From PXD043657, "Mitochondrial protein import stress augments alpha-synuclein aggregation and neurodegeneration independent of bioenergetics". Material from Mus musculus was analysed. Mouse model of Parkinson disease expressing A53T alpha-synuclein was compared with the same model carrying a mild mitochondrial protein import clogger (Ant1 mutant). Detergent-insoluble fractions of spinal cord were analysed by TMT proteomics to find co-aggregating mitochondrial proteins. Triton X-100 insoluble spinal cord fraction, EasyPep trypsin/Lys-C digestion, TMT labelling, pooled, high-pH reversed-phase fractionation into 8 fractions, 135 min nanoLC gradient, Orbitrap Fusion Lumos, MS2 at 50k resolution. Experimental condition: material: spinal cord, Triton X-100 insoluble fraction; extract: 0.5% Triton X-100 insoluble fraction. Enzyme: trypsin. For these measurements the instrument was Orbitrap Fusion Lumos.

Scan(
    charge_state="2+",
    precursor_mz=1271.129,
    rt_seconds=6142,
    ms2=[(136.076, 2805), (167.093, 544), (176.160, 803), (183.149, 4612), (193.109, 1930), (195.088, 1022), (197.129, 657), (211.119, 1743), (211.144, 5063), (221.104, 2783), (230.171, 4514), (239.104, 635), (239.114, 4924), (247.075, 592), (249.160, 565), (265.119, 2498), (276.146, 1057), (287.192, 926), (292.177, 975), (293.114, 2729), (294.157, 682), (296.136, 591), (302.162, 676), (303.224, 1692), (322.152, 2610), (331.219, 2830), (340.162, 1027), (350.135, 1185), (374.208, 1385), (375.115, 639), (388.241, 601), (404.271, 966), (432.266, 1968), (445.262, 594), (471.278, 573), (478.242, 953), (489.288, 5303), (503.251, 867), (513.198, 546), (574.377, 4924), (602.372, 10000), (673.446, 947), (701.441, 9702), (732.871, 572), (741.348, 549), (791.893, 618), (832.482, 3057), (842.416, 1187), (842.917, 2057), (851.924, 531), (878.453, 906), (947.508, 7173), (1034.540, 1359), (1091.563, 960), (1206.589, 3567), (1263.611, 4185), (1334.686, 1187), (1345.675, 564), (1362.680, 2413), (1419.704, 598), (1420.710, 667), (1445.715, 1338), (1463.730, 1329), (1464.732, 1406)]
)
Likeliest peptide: [TMT6plex]-TTGIVMDSGDGVTHTVPIYEGY [99%]
Modified residues: a TMT 6/10/11-plex tag on the N-terminus | Monoisotopic mass: 2540.2308 Da | Cleavages seen: 15 of 21 | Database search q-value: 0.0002 | Order not shown by the fragments: H14-V16, P17-E20, G21-Y22
Ions assigned: 602.372 = b4; 701.441 = b5; 947.508 = b7; 489.288 = b3; 211.144 = PI internal; 239.114 = TH internal; 574.377 = a4; 183.149 = PI-CO internal; 230.171 = tag ion; 1263.611 = b11; 1206.589 = b10; 832.482 = b6; 331.219 = b1; 136.076 = imm. Y; 221.104 = TH-H2O internal; 293.114 = YE internal; 322.152 = THT-H2O internal; 265.119 = YE-CO internal; 1362.680 = b12; 842.917 = b15-H2O^2+ 13C; 432.266 = b2; 211.119 = TH-CO internal; 303.224 = a1; 1464.732 = b13 13C; 374.208 = PIY internal; 1034.540 = b8; 1445.715 = b13-H2O; 1463.730 = b13; 842.416 = b15-H2O^2+; 1334.686 = a12; 350.135 = y3-H2O; 340.162 = THT internal; 404.271 = a2; 1091.563 = b9; 673.446 = a5; 503.251 = PIYE internal; 197.129 = VP internal; 375.115 = DSGD internal; 239.104 = y2; 791.893 = b14-H2O^2+; 247.075 = MD internal; 471.278 = b3-H2O; 741.348 = y6; 513.198 = y4-H2O